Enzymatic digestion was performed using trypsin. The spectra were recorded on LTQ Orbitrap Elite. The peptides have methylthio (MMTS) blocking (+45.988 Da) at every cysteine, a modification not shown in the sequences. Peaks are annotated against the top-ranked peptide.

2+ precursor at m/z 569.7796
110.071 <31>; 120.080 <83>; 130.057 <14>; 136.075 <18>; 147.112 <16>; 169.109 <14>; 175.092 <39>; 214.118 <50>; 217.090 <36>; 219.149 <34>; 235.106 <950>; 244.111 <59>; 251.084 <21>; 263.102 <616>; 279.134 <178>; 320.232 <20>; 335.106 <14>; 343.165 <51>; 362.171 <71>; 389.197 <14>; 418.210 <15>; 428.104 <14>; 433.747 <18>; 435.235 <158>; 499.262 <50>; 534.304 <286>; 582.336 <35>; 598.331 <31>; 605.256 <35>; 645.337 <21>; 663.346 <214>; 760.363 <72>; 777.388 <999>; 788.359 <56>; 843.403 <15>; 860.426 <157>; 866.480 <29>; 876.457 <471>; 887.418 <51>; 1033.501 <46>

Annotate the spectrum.
279.134: y(2), 435.235: y(3), 534.304: y(4), 663.346: y(5), 777.388: y(6), 389.197: y(6)^2, 876.457: y(7), 263.102: b(2), 362.171: b(3), 605.256: b(5), 860.426: b(7), 418.210: y(3)-NH3, 645.337: y(5)-H2O, 760.363: y(6)-NH3, 843.403: b(7)-NH3, 235.106: a(2), 214.118: int(VN), 499.262: int(NEVR), 120.080: imm F, 136.075: imm Y

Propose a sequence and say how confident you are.
DFVNEVRPY
Assignment confidence: 0.99